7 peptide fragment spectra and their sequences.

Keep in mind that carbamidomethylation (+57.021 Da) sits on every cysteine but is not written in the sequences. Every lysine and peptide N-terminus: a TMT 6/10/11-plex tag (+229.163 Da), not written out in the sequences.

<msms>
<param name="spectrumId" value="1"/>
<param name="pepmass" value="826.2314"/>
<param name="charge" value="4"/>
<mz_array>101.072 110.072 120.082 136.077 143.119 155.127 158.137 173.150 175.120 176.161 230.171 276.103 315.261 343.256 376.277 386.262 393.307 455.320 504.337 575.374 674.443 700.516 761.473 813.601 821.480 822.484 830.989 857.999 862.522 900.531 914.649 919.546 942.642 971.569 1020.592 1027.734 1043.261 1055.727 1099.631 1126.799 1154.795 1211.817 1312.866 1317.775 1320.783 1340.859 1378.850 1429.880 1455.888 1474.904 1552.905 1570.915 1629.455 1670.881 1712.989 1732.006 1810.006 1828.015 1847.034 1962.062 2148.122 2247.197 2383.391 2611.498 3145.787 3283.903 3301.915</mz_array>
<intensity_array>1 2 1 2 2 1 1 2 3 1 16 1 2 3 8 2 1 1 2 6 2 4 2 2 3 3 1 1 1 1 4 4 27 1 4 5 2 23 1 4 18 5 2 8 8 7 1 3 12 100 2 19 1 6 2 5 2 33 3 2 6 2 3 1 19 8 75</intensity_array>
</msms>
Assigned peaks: 101.072 (imm. Q), 230.171 (intact tag), 315.261 (a1), 343.256 (b1), 376.277 (y1), 455.320 (int PK), 504.337 (y2), 575.374 (y3), 674.443 (y4), 700.516 (b2), 761.473 (y5), 813.601 (b3), 821.480 (b11++), 830.989 (y12++), 857.999 (y13-NH3++), 862.522 (y6), 914.649 (a4), 919.546 (y7), 942.642 (b4), 1020.592 (y8), 1027.734 (a5), 1055.727 (b5), 1126.799 (a6), 1154.795 (b6), 1211.817 (b7), 1312.866 (a8), 1340.859 (b8), 1455.888 (b9), 1474.904 (y10), 1552.905 (b10-H2O), 1570.915 (b10), 1712.989 (b12), 1732.006 (y13), 1810.006 (b13-H2O), 1828.015 (b13), 1847.034 (y14), 1962.062 (y15), 2148.122 (y17), 2247.197 (y18), 2383.391 (b16), 3301.915 (p)
Putative peptide: IKLELVGEDDAADPKTGTSVAQK (prob. 99%)
Modified residues: only the fixed ones
Formula: C134[13C]16H253N31[15N]4O46
Source protein: ABC-type transporter, periplasmic component: HAAT family (livK2, Q0K7B6)

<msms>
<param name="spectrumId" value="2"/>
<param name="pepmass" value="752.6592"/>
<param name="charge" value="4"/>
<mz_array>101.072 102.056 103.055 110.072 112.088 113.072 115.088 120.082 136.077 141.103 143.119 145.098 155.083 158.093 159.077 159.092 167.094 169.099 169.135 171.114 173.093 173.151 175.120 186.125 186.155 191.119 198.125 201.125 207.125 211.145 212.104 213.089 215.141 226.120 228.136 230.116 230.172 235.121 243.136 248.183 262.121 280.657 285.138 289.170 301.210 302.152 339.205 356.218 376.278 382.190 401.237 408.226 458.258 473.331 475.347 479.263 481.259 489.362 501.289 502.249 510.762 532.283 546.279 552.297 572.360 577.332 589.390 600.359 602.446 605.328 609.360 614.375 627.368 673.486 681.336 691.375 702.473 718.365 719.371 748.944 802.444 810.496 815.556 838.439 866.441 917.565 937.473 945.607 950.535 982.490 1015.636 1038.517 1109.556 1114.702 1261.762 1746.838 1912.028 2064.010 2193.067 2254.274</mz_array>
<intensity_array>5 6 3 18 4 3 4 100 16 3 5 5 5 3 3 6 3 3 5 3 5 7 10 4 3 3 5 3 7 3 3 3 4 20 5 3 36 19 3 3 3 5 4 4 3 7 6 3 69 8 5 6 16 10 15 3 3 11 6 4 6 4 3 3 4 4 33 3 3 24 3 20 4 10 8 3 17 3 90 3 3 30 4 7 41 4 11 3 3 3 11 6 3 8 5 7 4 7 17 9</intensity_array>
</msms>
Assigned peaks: 102.056 (imm. E), 110.072 (imm. H), 120.082 (imm. F), 143.119 (int VA-CO), 145.098 (int AT-CO), 155.083 (int AT-H2O), 159.077 (int GT), 171.114 (int VA), 173.093 (int AT), 207.125 (int PH-CO), 212.104 (int TAG-H2O), 215.141 (int EI-CO), 228.136 (int LN), 230.116 (int TAG), 230.172 (intact tag), 235.121 (int PH), 243.136 (int EI), 262.121 (int FN), 285.138 (int HF), 356.218 (int EIL), 376.278 (y1), 382.190 (int PHF), 401.237 (b2), 458.258 (b3), 475.347 (y2), 481.259 (int PHFV), 552.297 (int PHFVA), 572.360 (y3-NH3), 577.332 (a4), 589.390 (y3), 605.328 (b4), 681.336 (int PHFVAE), 691.375 (a5), 702.473 (y4), 719.371 (b5), 815.556 (y5), 838.439 (a6), 866.441 (b6), 937.473 (b7), 1015.636 (y7), 1038.517 (b8), 1109.556 (b9), 1114.702 (y8), 1261.762 (y9), 1746.838 (b16), 2064.010 (b19), 2193.067 (b20)
Putative peptide: GNGFNFATAGTGSTPHFVAEILNVK (prob. 99%)
Modified residues: only the fixed ones
Formula: C131[13C]8H213N33[15N]2O39

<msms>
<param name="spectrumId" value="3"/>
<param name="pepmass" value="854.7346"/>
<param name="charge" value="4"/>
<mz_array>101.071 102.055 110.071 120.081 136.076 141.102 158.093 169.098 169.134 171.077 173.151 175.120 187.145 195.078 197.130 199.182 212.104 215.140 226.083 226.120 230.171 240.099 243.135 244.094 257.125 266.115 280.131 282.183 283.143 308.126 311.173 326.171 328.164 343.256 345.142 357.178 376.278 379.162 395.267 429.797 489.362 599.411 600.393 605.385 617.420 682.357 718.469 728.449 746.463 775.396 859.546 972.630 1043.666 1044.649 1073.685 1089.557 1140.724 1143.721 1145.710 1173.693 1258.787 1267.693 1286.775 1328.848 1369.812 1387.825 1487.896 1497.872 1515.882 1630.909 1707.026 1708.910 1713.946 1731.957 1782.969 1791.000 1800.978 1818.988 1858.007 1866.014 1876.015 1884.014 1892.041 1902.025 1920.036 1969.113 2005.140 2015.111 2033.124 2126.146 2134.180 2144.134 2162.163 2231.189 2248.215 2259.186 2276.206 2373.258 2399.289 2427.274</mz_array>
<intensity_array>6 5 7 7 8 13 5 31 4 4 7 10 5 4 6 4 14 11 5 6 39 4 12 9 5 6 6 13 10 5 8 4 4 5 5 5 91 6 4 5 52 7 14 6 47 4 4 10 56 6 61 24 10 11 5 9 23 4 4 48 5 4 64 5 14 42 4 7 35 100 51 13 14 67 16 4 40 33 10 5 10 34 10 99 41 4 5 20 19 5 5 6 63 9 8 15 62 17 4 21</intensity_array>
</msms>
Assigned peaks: 101.071 (imm. Q), 102.055 (imm. E), 141.102 (int PA-CO), 169.098 (int PA), 187.145 (int IT-CO), 197.130 (int IT-H2O), 212.104 (int NP), 215.140 (int IT), 230.171 (intact tag), 243.135 (int EI), 244.094 (int QD), 282.183 (int PAI), 283.143 (int NPA), 345.142 (int TQD), 357.178 (int LEN), 376.278 (y1), 395.267 (int PAIL), 429.797 (b4++), 489.362 (y2), 599.411 (y3-H2O), 600.393 (y3-NH3), 617.420 (y3), 728.449 (y4-H2O), 746.463 (y4), 859.546 (y5), 972.630 (y6), 1043.666 (y7), 1044.649 (b6), 1140.724 (y8), 1173.693 (b7), 1258.787 (a8), 1286.775 (b8), 1369.812 (b9-H2O), 1387.825 (b9), 1487.896 (a10), 1497.872 (b10-H2O), 1515.882 (b10), 1630.909 (b11), 1713.946 (b12-H2O), 1731.957 (b12), 1791.000 (a13), 1800.978 (b13-H2O), 1818.988 (b13), 1884.014 (y15-NH3), 1892.041 (a14), 1902.025 (b14-H2O), 1920.036 (b14), 2015.111 (b15-H2O), 2033.124 (b15), 2134.180 (a16), 2162.163 (b16), 2248.215 (a17), 2259.186 (b17-NH3), 2276.206 (b17), 2373.258 (b18), 2427.274 (b19-NH3)
Putative peptide: SLAKGEEITQDTSTLENPAILEQLK (prob. 98%)
Modified residues: only the fixed ones
Formula: C141[13C]12H258N33[15N]3O50
Source protein: Acetyl-coenzyme A synthetase (acsA, P31638)

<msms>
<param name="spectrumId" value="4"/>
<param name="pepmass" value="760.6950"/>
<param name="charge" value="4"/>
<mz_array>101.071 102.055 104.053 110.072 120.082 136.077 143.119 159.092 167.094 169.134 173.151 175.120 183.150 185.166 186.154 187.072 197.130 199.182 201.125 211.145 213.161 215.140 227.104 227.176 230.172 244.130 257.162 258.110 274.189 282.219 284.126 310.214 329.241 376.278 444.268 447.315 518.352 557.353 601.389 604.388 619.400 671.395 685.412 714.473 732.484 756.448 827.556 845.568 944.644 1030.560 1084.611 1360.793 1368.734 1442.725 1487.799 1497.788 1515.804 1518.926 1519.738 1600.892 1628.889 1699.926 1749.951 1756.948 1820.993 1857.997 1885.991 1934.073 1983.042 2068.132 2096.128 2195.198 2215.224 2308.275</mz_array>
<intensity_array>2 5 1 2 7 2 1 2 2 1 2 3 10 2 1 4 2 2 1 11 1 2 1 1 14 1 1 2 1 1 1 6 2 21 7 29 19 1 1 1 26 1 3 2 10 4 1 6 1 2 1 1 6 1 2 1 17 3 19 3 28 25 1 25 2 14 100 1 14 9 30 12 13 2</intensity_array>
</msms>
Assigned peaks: 101.071 (imm. Q), 102.055 (imm. E), 120.082 (imm. F), 183.150 (int PL-CO), 185.166 (int LV-CO), 187.072 (int GE), 197.130 (int LT-H2O), 199.182 (int IL-CO), 211.145 (int PL), 213.161 (int LV), 215.140 (int LT), 227.104 (int EP), 227.176 (int IL), 230.172 (intact tag), 244.130 (int TAA), 258.110 (int AGE), 284.126 (int GEP), 310.214 (int PLV), 329.241 (b1), 376.278 (y1), 444.268 (b2), 447.315 (y2), 518.352 (y3), 557.353 (b3), 601.389 (y4-H2O), 619.400 (y4), 685.412 (b4), 714.473 (y5-H2O), 732.484 (y5), 756.448 (b5), 827.556 (y6-H2O), 845.568 (y6), 944.644 (y7), 1368.734 (b10), 1497.788 (b11-H2O), 1515.804 (b11), 1600.892 (a12), 1628.889 (b12), 1699.926 (b13), 1756.948 (b14), 1857.997 (a15), 1885.991 (b15), 1983.042 (b16), 2068.132 (a17), 2096.128 (b17), 2195.198 (b18), 2308.275 (b19)
Putative peptide: VDLQAPTREEFLAGEPLVILTAAK (prob. 99%)
Modified residues: only the fixed ones
Formula: C133[13C]8H233N31[15N]2O40
Source protein: Pantothenate synthetase (panC, Q0K7I6)

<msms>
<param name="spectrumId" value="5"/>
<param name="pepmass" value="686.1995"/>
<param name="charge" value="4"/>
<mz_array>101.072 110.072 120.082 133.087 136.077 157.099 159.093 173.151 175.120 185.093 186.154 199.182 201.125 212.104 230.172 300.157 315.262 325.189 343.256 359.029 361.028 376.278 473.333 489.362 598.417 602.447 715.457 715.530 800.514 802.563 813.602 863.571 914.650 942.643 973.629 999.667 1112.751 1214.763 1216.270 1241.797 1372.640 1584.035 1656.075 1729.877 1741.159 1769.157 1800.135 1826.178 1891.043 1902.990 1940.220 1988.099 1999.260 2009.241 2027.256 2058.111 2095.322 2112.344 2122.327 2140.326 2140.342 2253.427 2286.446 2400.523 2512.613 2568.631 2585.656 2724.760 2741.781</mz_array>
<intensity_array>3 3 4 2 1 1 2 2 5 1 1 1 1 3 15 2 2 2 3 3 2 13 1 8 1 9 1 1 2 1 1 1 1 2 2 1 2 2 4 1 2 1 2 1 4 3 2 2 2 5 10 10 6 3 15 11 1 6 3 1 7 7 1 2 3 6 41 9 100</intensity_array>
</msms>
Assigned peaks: 230.172 (intact tag), 300.157 (int EGI), 315.262 (a1), 343.256 (b1), 376.278 (y1), 489.362 (y2), 602.447 (y3), 715.530 (y4), 800.514 (y16+++), 802.563 (y5), 813.602 (b3), 914.650 (a4), 942.643 (b4), 973.629 (y7), 999.667 (b5), 1112.751 (b6), 1241.797 (b7), 1656.075 (b9), 1741.159 (a10), 1769.157 (b10), 1800.135 (y13), 1826.178 (b11), 1940.220 (b12), 1999.260 (a13), 2009.241 (b13-H2O), 2027.256 (b13), 2112.344 (a14), 2122.327 (b14-H2O), 2140.326 (b14), 2253.427 (b15), 2286.446 (y15), 2741.781 (p)
Putative peptide: ILKEGIEKGIGNSILIK (prob. 99%)
Modified residues: only the fixed ones
Formula: C115[13C]16H229N25[15N]4O32
Source protein: Enolase (eno, Q0KCE2)

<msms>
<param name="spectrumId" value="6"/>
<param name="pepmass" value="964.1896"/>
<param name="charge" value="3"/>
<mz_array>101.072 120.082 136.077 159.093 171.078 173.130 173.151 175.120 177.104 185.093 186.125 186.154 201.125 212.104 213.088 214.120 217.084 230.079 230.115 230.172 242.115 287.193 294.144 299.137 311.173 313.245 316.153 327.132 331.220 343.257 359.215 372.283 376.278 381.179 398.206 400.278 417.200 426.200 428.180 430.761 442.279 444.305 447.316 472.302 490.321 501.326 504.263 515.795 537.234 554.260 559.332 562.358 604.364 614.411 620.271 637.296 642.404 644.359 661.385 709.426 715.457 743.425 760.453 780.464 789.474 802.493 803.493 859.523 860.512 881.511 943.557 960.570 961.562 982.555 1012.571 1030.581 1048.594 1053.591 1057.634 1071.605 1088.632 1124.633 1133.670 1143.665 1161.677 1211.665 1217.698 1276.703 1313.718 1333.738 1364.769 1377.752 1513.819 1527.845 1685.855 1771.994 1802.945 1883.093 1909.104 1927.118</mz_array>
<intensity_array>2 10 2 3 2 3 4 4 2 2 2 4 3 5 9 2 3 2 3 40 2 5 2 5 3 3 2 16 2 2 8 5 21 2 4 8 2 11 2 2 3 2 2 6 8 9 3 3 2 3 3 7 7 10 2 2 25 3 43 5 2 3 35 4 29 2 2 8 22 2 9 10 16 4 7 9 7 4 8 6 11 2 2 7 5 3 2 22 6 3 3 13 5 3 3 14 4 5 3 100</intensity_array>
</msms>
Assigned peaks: 101.072 (imm. Q), 120.082 (imm. F), 173.130 (int SL-CO), 185.093 (int PD-CO), 186.125 (int NV-CO), 201.125 (int SL), 212.104 (int QT-H2O), 213.088 (int PD), 214.120 (int NV), 217.084 (int DT), 230.079 (int DN), 230.115 (int QT), 230.172 (intact tag), 316.153 (int SLD), 327.132 (int PDN), 331.220 (a1), 359.215 (b1), 376.278 (y1), 417.200 (int TSLD), 426.200 (int PDNV), 428.180 (int TPDN), 444.305 (a2), 472.302 (b2), 490.321 (y2), 501.326 (a3), 554.260 (int PDNVQ), 604.364 (y3), 614.411 (a4), 642.404 (b4), 644.359 (y4-NH3), 661.385 (y4), 743.425 (y5-NH3), 760.453 (y5), 789.474 (b5), 859.523 (y6), 860.512 (b6), 943.557 (b7-H2O), 960.570 (y7), 961.562 (b7), 1030.581 (b8-H2O), 1048.594 (b8), 1071.605 (y8-NH3), 1088.632 (y8), 1143.665 (b9-H2O), 1161.677 (b9), 1276.703 (b10), 1377.752 (b11), 1513.819 (y12), 1685.855 (b14-H2O), 1802.945 (b15)
Putative peptide: EIGLFATSLDTPDNVQTVVGNNK (prob. 99%)
Modified residues: only the fixed ones
Formula: C121[13C]8H210N30[15N]2O42
Source protein: Small-conductance mechanosensitive channel (mscS3, Q0K1V1)

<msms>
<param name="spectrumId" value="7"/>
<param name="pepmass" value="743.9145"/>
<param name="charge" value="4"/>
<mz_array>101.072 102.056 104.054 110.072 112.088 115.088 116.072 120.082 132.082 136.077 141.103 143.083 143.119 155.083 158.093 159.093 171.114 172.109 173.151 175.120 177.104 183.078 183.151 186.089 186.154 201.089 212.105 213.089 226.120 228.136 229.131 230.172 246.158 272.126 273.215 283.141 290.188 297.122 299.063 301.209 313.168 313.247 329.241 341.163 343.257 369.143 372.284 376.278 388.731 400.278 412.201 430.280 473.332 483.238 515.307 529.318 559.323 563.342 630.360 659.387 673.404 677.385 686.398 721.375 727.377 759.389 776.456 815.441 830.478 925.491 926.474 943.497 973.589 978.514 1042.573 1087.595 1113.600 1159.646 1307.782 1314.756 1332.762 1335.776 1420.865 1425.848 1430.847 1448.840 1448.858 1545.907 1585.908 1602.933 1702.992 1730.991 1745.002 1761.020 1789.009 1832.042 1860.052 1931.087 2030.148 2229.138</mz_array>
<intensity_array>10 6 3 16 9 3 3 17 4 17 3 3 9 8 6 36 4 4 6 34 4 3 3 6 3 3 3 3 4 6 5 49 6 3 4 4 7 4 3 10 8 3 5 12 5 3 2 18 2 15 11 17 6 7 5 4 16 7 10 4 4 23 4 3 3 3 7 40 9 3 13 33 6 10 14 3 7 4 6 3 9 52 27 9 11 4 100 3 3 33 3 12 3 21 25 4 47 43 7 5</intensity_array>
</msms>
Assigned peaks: 101.072 (imm. Q), 102.056 (imm. E), 112.088 (imm. R-NH3), 115.088 (int AA-CO), 136.077 (imm. Y), 143.083 (int AA), 143.119 (int AV-CO), 155.083 (int PG), 158.093 (y1-NH3), 159.093 (imm. W), 171.114 (int AV), 175.120 (y1), 183.078 (int AE-H2O), 186.089 (int AN), 201.089 (int AE), 228.136 (int VQ), 229.131 (y2-NH3), 230.172 (intact tag), 246.158 (y2), 272.126 (int AEA), 273.215 (a1), 301.209 (b1), 341.163 (int PGW), 372.284 (a2), 400.278 (b2), 412.201 (int PGWA), 430.280 (y4), 483.238 (int PGWAA), 559.323 (y5), 563.342 (b3), 630.360 (y6), 659.387 (b8-H2O++), 677.385 (b4), 727.377 (y7-NH3), 776.456 (b5), 815.441 (y8), 925.491 (y9-H2O), 926.474 (y9-NH3), 943.497 (y9), 978.514 (b7), 1042.573 (y10), 1113.600 (y11), 1307.782 (a8), 1335.776 (b8), 1420.865 (a9), 1430.847 (b9-H2O), 1448.858 (b9), 1545.907 (b10), 1585.908 (b11-NH3), 1602.933 (b11), 1761.020 (a12), 1789.009 (b12), 1860.052 (b13), 1931.087 (b14), 2030.148 (b15)
Putative peptide: AVYNVSDKLPGWAAVQANAEALAR (prob. 99%)
Modified residues: only the fixed ones
Formula: C128[13C]8H216N34[15N]2O38
Source protein: Probable fructose-bisphosphate aldolase class 1 (fbaB, Q0K4J5)

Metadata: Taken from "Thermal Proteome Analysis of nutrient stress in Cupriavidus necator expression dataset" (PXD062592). Source organism: Cupriavidus necator H16. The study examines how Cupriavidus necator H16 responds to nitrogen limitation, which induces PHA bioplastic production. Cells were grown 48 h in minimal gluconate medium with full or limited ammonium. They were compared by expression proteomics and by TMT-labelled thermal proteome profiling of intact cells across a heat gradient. Protease: trypsin. Run on Q Exactive. The software merged each recognised isotope cluster into one peak at charge 1.